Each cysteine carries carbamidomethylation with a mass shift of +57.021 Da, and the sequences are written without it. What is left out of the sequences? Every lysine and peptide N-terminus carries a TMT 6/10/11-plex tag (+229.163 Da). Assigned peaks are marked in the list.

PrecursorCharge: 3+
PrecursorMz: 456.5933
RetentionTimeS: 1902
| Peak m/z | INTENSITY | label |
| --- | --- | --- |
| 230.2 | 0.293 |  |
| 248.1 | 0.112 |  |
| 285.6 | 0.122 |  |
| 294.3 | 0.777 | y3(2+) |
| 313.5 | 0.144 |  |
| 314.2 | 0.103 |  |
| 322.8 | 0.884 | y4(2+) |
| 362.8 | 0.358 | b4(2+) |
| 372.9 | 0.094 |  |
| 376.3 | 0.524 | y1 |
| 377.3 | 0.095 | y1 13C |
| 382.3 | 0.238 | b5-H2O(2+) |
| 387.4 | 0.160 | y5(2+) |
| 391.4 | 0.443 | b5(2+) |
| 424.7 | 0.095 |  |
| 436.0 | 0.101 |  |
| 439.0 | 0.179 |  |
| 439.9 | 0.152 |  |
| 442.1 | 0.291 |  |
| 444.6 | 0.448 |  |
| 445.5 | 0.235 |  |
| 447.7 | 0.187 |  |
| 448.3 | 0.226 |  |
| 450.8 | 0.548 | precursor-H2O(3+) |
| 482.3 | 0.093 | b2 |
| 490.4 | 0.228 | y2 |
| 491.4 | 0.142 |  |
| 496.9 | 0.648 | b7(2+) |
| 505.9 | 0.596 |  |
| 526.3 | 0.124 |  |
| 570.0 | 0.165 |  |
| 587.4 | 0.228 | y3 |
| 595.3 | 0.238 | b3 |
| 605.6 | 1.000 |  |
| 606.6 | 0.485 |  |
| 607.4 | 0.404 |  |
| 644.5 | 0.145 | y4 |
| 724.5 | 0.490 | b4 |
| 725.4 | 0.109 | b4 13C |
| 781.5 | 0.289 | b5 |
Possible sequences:
1. HDLEGPNK [confident, 99%]
Formula: C54[13C]8H100N14[15N]2O18
Calculated mass: 1366.7611 Da
Protein match: Spectrin beta chain (Sptb, Q3UGX2)
Protein's organism: Mus musculus

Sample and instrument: Biological source: Mus musculus. Cleavage enzyme: trypsin. Tandem mass spectra were obtained on Orbitrap Fusion Lumos by means of CID fragmentation. MS2 resolution: low (0.5 m/z tolerance).